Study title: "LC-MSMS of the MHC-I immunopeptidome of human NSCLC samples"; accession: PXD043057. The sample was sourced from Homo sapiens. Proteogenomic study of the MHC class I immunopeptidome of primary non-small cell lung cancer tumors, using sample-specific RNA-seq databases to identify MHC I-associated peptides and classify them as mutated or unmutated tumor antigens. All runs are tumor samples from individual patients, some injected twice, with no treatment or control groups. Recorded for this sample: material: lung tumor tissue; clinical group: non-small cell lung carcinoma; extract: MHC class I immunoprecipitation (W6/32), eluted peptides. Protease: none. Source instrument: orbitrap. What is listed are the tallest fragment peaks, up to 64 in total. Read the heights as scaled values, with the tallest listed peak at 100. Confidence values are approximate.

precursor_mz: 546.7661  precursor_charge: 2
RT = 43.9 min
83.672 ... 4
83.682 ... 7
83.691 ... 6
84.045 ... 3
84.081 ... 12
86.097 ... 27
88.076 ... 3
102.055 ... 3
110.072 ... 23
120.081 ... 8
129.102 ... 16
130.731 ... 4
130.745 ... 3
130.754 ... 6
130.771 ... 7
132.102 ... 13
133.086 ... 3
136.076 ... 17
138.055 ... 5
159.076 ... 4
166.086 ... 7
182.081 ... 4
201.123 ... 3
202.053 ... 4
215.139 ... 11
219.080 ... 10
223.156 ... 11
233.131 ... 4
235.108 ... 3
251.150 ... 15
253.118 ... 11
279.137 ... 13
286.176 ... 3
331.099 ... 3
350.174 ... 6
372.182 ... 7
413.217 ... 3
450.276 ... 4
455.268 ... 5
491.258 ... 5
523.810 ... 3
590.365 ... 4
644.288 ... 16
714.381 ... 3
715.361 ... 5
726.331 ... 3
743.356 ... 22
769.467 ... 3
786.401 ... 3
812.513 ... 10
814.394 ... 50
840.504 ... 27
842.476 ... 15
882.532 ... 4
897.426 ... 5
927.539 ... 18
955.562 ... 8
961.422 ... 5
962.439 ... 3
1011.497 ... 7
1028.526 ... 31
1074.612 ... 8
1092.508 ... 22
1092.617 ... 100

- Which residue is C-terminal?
  Residue: leucine or isoleucine (L/I).

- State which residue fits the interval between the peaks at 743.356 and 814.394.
  The spacing comes out at 71.038. That corresponds to alanine (A), residue mass 71.037.

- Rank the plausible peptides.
  KEEQEVAM[Oxidation]L
Match confidence: secure
Runners-up: none in contention

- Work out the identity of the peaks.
  132.102 is y(1); 279.137 is y(2); 350.174 is y(3); 644.288 is b(5); 743.356 is b(6); 372.182 is b(6)^2; 814.394 is b(7); 961.422 is b(8); 215.139 is y(2)-CH4SO; 286.176 is y(3)-CH4SO; 726.331 is b(6)-NH3; 897.426 is b(8)-CH4SO; 715.361 is a(6); 786.401 is a(7); 84.045 is imm. E-H2O; 84.081 is imm. K-NH3; 86.097 is imm. L/I; 102.055 is imm. E
Apparently also in the isolation window: HLKKVYASF [z=2] - 166.086 is y(1); 251.150 is b(2); 253.118 is y(2); 714.381 is y(6); 769.467 is b(6); 840.504 is b(7); 842.476 is y(7); 927.539 is b(8); 955.562 is y(8)